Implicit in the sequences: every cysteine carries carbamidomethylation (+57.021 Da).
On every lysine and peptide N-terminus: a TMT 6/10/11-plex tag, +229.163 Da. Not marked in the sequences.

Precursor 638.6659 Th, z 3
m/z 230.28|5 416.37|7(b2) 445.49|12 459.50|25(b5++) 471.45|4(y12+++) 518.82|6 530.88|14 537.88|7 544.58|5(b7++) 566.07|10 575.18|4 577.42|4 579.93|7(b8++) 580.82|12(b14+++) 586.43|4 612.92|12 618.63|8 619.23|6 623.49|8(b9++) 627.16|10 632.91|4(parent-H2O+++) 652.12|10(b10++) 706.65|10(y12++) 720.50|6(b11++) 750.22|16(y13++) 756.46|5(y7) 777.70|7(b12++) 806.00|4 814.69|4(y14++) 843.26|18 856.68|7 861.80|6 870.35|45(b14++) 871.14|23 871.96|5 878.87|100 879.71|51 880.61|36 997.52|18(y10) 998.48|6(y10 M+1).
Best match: GESGKP[Oxidation]GASGHNGER
ID confidence: 0.70
Runners-up: other, 0.30

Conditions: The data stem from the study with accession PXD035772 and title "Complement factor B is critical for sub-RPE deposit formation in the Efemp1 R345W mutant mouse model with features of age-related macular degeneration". The sample derives from Mus musculus. Protease for the digest: trypsin. Instrument: Orbitrap Fusion Lumos, CID. Fragment m/z values are accurate only to about 0.5.